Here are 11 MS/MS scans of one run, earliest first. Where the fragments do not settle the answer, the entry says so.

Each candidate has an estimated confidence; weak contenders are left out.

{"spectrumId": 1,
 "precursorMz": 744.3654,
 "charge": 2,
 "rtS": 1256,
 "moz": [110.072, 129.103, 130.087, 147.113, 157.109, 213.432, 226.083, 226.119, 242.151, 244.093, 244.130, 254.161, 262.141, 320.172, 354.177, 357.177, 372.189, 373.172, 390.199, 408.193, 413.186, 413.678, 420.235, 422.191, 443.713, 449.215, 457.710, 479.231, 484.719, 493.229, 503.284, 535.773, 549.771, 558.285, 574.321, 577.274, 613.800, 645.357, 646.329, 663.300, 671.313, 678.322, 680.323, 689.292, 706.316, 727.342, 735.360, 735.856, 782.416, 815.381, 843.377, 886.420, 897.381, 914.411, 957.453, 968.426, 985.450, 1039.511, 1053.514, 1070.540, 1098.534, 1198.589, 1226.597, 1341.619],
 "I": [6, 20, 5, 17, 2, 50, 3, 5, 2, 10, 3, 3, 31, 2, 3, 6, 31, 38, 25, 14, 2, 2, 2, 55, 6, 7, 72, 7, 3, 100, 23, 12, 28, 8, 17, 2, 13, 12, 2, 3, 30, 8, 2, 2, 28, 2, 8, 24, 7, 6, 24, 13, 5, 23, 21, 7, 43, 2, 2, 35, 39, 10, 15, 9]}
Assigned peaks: y1 +K (147.113), y2 +D (262.141), y3 +Q (390.199), y4 +I (503.284), y5 +A (574.321), y6 +A (645.357), y7 +H (782.416), y9 +QE (1039.511), b2 +RY (320.172), b3 +E (449.215), b4 +Q (577.274), b5 +E (706.316), b6 +H (843.377), b6++ (422.191), b7 +A (914.411), b7++ (457.710), b8 +A (985.450), b8++ (493.229), b9 +I (1098.534), b9++ (549.771), b10 +Q (1226.597), b10++ (613.800), b11 +D (1341.619), b11++ (671.313), y1-H2O (129.103), y1-NH3 (130.087), y2-H2O (244.130), y3-H2O (372.189), y3-NH3 (373.172), b5-NH3 (689.292), b6-H2O++ (413.186), b6-NH3++ (413.678), b7-NH3 (897.381), b8-NH3 (968.426), b8-NH3++ (484.719), a5 (678.322), a6 (815.381), a7 (886.420), a8 (957.453), a9 (1070.540), prec-H2O++ (735.360), prec-NH3++ (735.856), int IQ (242.151), int QD (244.093), int IQD (357.177), imm(H) (110.072)
Call: RYEQEHAAIQDK
Certainty: 99%
PTMs: none
Precursor neutral mass: 1486.716 Da

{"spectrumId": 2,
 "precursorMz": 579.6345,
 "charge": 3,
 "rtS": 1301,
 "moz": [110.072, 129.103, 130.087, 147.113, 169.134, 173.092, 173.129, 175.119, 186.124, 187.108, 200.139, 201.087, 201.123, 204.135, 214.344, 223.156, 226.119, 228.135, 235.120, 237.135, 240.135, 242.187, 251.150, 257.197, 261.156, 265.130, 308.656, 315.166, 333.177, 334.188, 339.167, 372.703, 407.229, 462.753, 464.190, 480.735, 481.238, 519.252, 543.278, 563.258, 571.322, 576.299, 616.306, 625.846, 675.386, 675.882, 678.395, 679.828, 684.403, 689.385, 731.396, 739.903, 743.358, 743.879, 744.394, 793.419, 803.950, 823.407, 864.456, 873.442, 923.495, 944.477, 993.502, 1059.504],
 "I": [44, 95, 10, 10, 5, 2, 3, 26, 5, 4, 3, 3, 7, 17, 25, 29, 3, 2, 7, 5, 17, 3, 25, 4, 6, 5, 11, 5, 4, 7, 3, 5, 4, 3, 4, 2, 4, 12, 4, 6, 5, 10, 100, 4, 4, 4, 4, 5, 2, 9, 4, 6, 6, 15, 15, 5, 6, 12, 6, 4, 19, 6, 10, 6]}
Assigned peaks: y1 +R (175.119), y5 (519.252), y6 +P (616.306), y6++ (308.656), y7 +K (744.394), y7++ (372.703), y8 +E (873.442), y9 +A (944.477), y10 +D (1059.504), y13++ +AEV (679.828), y14++ +K (743.879), b2 +HL (251.150), b6 (678.395), b7 +D (793.419), b8 +A (864.456), b9 +E (993.502), a2 (223.156), int AT (173.092), int KA (200.139), int AE (201.087), int PGA (226.119), int LK (242.187), imm(H) (110.072)
Call: HLKAEVDAEKPGATDR
Certainty: 99%
PTMs: none
Precursor neutral mass: 1735.882 Da
Likely co-fragmented peptide: KKEVAGAKPHITAAEGK (3+), giving y1 (147.113), y2 (204.135), b2 (257.197), y3 (333.177), y6 (576.299), b7 (684.403), y7 (689.385), y9 (923.495)

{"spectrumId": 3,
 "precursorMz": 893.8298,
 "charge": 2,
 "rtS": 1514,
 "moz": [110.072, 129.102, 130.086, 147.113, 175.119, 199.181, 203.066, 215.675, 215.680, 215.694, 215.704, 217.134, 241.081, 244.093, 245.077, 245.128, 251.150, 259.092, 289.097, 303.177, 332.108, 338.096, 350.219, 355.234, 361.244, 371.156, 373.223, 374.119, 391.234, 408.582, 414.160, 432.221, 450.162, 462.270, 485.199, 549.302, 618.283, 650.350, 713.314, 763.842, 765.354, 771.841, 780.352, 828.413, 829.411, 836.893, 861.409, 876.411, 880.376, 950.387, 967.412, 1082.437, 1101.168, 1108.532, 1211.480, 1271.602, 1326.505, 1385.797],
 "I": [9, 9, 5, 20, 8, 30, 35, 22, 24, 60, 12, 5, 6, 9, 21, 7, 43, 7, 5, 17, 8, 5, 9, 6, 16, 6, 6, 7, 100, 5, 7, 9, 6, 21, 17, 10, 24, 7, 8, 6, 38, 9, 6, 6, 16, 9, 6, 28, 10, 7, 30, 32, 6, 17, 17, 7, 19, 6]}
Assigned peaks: y1 +R (175.119), y2 +Q (303.177), y3 +E (432.221), y5 +GE (618.283), y6 +F (765.354), y7 +D (880.376), y8 +S (967.412), y9 +D (1082.437), y10 +E (1211.480), y11 +D (1326.505), b2 +SD (203.066), b3 +E (332.108), y8-NH3 (950.387), int DEE (374.119)
Call: SDEEDEDSDFGEEQR
Certainty: 99%
PTMs: none
Precursor neutral mass: 1785.645 Da

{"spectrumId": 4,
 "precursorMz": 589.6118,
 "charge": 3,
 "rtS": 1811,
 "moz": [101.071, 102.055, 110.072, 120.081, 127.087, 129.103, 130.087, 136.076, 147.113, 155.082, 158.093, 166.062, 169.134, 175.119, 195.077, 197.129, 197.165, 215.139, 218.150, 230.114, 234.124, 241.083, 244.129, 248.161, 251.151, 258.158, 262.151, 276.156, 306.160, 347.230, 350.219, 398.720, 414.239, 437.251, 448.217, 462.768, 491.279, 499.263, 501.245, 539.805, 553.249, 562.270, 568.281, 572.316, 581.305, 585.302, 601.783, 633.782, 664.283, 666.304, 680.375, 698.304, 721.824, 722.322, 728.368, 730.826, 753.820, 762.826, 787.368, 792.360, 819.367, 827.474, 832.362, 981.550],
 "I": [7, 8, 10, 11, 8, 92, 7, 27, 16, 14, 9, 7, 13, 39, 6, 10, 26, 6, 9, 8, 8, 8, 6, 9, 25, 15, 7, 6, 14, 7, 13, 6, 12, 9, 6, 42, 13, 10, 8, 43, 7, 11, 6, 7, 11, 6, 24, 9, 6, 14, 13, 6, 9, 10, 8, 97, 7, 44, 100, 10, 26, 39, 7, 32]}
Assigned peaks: y1 +K (147.113), y4 +MQM[Oxidation] (553.249), b2 +IH (251.151), b3 +V (350.219), b4 +S (437.251), b6 +YQ (728.368), y1-H2O (129.103), y1-NH3 (130.087), y5-NH3 (664.283), prec-CH4SO+++ (568.281), imm(Q) (101.071), imm(E) (102.055), imm(H) (110.072), imm(Y) (136.076)
Call: IHVSYQETQQMQM[Oxidation]K
Certainty: 45%
Could also be: IHVSYQETQQM[Oxidation]QMK (prob. 45%)
The doubt is over which residue is modified.
Precursor neutral mass: 1765.814 Da

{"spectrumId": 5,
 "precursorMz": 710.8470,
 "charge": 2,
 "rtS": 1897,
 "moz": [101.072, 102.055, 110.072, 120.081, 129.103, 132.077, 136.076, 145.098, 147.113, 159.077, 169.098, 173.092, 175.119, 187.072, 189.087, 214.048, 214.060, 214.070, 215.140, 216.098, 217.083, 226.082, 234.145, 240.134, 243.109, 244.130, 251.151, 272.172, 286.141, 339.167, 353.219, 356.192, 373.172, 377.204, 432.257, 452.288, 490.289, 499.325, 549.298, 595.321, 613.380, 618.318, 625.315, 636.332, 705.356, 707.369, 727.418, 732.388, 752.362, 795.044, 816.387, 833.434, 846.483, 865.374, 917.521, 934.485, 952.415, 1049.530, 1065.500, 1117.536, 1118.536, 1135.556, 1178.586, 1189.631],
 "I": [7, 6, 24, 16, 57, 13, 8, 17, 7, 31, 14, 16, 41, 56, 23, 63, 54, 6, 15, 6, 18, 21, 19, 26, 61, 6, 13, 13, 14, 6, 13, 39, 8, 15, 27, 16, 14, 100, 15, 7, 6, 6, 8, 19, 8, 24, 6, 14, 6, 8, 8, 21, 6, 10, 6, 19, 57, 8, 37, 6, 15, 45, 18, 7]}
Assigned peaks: y1 +R (175.119), y4 +GTV (432.257), y6 +AD (618.318), y7 +S (705.356), y9 +SC[Carbamidomethyl] (952.415), y10 +L (1065.500), y11 +L (1178.586), b2 +NQ (243.109), b3 +L (356.192), b2-NH3 (226.082), b3-NH3 (339.167), int DGTV (373.172), imm(Q) (101.072)
Call: NQLLSC[Carbamidomethyl]SADGTVR
Certainty: 99%
PTMs: carbamidomethylation on C6
Precursor neutral mass: 1419.679 Da

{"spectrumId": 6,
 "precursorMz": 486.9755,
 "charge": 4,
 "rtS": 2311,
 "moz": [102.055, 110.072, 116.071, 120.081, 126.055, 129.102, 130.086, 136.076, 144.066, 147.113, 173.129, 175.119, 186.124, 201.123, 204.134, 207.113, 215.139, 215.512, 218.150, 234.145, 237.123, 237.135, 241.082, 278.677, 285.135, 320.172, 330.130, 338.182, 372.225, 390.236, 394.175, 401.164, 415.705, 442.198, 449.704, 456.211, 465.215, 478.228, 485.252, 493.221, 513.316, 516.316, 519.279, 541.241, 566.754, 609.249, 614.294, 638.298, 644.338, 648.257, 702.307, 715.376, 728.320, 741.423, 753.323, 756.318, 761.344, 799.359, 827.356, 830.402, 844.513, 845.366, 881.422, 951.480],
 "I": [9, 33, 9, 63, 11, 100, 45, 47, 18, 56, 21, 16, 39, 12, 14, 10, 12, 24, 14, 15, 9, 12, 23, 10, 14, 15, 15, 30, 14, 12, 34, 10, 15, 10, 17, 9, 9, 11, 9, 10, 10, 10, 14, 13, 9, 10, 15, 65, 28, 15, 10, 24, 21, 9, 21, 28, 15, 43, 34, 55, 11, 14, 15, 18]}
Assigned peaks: y1 +K (147.113), y2 +S (234.145), y3 +C[Carbamidomethyl] (394.175), y4 +F (541.241), y5 +P (638.298), y6 +D (753.323), y7 +K (881.422), b2 +TV (201.123), b3 +H (338.182), b4 +F (485.252), b5 +E (614.294), y1-H2O (129.102), y1-NH3 (130.086), b3-H2O (320.172), b8-H2O++ (442.198), a2 (173.129), imm(E) (102.055), imm(H) (110.072), imm(F) (120.081), imm(Y) (136.076)
Call: TVHFEADTYKDPFC[Carbamidomethyl]SK
Certainty: 99%
PTMs: carbamidomethylation on C14
Precursor neutral mass: 1943.873 Da

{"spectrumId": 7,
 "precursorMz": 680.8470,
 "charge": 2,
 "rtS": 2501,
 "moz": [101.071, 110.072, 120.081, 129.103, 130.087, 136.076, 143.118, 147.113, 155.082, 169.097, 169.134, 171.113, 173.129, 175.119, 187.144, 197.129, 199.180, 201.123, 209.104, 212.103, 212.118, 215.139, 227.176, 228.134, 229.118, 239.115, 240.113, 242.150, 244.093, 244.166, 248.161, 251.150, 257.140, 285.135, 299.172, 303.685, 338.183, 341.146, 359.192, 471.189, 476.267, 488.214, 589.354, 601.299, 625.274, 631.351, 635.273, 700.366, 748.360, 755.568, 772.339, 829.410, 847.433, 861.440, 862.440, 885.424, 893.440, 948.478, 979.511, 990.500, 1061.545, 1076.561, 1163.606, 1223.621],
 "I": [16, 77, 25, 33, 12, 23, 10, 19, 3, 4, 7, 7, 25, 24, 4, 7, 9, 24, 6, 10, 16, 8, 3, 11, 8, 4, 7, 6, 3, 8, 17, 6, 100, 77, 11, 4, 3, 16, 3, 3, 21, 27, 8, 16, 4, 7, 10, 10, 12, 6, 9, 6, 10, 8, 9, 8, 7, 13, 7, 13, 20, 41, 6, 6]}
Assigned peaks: y1 +K (147.113), y2 +T (248.161), y4 +VE (476.267), y5 +I (589.354), y8 +NEF (979.511), y9 +P (1076.561), y10 +F (1223.621), b2 +HF (285.135), b5 +PNE (625.274), b6 +F (772.339), b7 +I (885.424), y1-H2O (129.103), y1-NH3 (130.087), y3-H2O (359.192), a2 (257.140), int VE-CO (201.123), int PN (212.103), int VE (229.118), int NE (244.093), int PNE (341.146), int FPNE (488.214), int PNEFI (601.299), int PNEFIV (700.366), imm(H) (110.072), imm(F) (120.081)
Call: HFPNEFIVETK
Certainty: 99%
PTMs: none
Precursor neutral mass: 1359.679 Da

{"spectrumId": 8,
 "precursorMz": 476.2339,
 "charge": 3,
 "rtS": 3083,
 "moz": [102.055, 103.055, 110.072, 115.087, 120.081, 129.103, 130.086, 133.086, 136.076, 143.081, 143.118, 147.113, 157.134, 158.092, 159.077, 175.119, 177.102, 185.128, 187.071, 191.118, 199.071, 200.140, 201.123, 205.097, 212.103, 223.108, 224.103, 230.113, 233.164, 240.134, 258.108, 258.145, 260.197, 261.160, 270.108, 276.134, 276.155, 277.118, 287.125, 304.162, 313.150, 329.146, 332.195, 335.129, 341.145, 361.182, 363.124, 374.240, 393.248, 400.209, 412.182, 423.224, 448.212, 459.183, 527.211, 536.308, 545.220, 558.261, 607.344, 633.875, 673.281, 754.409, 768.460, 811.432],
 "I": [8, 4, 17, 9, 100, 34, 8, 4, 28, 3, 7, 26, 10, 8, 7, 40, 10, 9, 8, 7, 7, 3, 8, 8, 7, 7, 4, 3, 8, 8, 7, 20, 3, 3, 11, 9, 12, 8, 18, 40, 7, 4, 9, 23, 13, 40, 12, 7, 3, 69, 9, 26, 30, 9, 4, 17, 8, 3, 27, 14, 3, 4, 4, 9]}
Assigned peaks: y1 +K (147.113), y2 +E (276.155), y3 +F (423.224), y4 +L (536.308), y5 +A (607.344), y6 +F (754.409), y7 +G (811.432), b6 (545.220), b8 +AG (673.281), y1-H2O (129.103), y1-NH3 (130.086), y2-H2O (258.145), b2-H2O (199.071), b3-H2O (270.108), b4-H2O (341.145), b5-H2O (412.182), b6-H2O (527.211), a1 (102.055), int SAA-H2O (212.103), int SAA (230.113), int AAD (258.108), int AGF (276.134), int AAAD (329.146), int FAL (332.195), imm(F) (120.081)
Call: ESAAADAGFALFEK
Certainty: 99%
PTMs: none
Precursor neutral mass: 1425.680 Da

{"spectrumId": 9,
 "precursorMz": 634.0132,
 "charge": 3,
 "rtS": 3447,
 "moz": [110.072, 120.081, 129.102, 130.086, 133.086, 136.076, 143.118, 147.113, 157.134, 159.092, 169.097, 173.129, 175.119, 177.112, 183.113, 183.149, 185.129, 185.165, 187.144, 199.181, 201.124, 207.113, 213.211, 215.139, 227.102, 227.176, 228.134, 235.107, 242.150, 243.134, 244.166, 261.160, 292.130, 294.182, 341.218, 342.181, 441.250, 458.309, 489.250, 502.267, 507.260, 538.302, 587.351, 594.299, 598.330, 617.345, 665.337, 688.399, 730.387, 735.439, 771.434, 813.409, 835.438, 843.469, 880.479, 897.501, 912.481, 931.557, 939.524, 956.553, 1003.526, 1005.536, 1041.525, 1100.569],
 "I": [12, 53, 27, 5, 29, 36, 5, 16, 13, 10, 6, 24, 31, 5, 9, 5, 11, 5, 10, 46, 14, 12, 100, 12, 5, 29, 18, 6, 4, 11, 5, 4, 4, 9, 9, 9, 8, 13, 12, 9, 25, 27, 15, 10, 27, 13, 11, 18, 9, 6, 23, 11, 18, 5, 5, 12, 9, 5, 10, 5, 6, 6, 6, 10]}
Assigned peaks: y1 +R (175.119), y4 +GLL (458.309), y5 +E (587.351), y5++ (294.182), y6 +T (688.399), y7 +M[Oxidation] (835.438), y9 +PA (1003.526), y9++ (502.267), b2 +LL (227.176), b8 (897.501), y7-CH4SO (771.434), y9-CH4SO (939.524), b8-NH3 (880.479), a2 (199.181), int LLN (341.218)
Call: LLLNLSENPAM[Oxidation]TEGLLR
Certainty: 90%
PTMs: oxidation on M11
Precursor neutral mass: 1899.018 Da

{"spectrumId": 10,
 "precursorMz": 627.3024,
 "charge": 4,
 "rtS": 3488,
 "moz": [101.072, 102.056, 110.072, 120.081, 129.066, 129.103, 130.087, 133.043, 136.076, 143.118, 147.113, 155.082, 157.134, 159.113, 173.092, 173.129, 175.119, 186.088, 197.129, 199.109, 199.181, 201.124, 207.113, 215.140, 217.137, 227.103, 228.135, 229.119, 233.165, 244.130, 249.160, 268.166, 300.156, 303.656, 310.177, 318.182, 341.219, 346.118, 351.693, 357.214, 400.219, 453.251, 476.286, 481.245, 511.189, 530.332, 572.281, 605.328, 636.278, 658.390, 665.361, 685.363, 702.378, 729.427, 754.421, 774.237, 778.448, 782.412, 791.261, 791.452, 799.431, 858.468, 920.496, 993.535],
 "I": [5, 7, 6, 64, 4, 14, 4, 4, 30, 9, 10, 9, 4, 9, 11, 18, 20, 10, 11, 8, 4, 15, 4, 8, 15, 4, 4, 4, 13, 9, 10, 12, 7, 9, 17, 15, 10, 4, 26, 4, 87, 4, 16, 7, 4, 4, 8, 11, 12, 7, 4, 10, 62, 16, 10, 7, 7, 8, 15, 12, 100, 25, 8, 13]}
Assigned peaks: y1 +R (175.119), y4 +SLT (476.286), y5 +E (605.328), y6 +P (702.378), y6++ (351.693), y7 +P (799.431), y7++ (400.219), y16++ (858.468), b2 +AN (186.088), b3 +C[Carbamidomethyl] (346.118), b7 (791.261), y7-NH3 (782.412), b7-NH3 (774.237), int TA-H2O (155.082), int TA (173.092), int SL-CO (173.129), int LT-H2O (197.129), int PE-CO (199.109), int SL (201.124), int LT (215.140), int PE (227.103), int TAA (244.130), int ALTA (357.214), imm(Q) (101.072), imm(E) (102.056), imm(F) (120.081), imm(C(cam)) (133.043)
Call: ANC[Carbamidomethyl]SDNEFTQALTAAIPPESLTR
Certainty: 90%
PTMs: carbamidomethylation on C3
Precursor neutral mass: 2505.180 Da

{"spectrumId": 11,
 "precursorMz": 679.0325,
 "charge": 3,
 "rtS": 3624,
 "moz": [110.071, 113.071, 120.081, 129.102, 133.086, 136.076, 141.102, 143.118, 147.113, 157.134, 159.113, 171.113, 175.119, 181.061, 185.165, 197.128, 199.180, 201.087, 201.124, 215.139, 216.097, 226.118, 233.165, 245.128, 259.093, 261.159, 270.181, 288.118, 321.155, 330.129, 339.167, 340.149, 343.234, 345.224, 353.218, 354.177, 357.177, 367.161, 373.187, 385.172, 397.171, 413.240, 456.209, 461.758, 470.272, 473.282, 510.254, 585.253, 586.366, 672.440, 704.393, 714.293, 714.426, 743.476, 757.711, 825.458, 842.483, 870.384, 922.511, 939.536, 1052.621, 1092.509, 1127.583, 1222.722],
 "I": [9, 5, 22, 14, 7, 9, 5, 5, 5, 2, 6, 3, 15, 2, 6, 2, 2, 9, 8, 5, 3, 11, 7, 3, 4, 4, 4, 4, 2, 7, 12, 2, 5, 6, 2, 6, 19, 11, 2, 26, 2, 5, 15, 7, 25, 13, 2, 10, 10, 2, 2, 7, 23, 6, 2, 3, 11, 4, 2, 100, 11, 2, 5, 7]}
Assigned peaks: y1 +R (175.119), y3 +AV (345.224), y4 +Q (473.282), y5 +I (586.366), y6 +Q (714.426), y7 +Q (842.483), y8 +P (939.536), y8++ (470.272), y9 +L (1052.621), y11 +GL (1222.722), b4 (385.172), b5 +A (456.209), b6 +E (585.253), b7 +E (714.293), b9 +VG (870.384), y7-NH3 (825.458), y8-NH3 (922.511), y8-NH3++ (461.758), b2-H2O (181.061), b4-H2O (367.161), a4 (357.177), int VA-CO (143.118), int VA (171.113), int AE (201.087), int PQ (226.118), int EE (259.093), int VGL (270.181), int AEE (330.129), int PQQ (354.177)
Call: [Gln->pyro-Glu]-QSSVAEEVGLLPQQIQAVR
Certainty: 99%
PTMs: cyclisation to pyroglutamate on the N-terminus
Precursor neutral mass: 2034.076 Da

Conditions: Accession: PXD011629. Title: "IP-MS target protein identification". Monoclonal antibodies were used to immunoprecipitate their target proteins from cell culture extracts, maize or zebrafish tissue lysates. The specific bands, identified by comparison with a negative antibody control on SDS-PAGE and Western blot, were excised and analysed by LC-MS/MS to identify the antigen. Conditions of this sample: material: SDS-PAGE gel band of immunoprecipitate; treatment: immunoprecipitation with monoclonal antibody; extract: antibody pull-down, in-gel digest. The enzyme used for digestion was trypsin. Fragmentation method: HCD.